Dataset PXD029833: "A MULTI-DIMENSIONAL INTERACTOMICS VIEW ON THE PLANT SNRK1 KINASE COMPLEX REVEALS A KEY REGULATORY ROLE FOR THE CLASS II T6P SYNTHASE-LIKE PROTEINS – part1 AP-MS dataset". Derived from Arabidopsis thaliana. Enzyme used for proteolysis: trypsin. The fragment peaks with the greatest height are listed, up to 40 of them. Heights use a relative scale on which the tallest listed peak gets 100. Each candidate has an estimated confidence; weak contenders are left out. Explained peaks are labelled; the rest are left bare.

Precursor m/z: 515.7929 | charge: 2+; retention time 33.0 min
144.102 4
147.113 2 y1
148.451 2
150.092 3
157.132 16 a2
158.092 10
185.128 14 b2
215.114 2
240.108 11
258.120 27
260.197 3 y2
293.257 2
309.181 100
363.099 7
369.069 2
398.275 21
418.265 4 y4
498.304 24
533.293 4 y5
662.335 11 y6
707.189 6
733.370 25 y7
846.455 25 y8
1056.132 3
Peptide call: ALLAEDSALK
Certainty: almost certain
Bond coverage: 7 of 9
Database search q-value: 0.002
Precursor neutral mass: 1029.571 Da
Order not shown by the fragments: A1-L2, S7-A8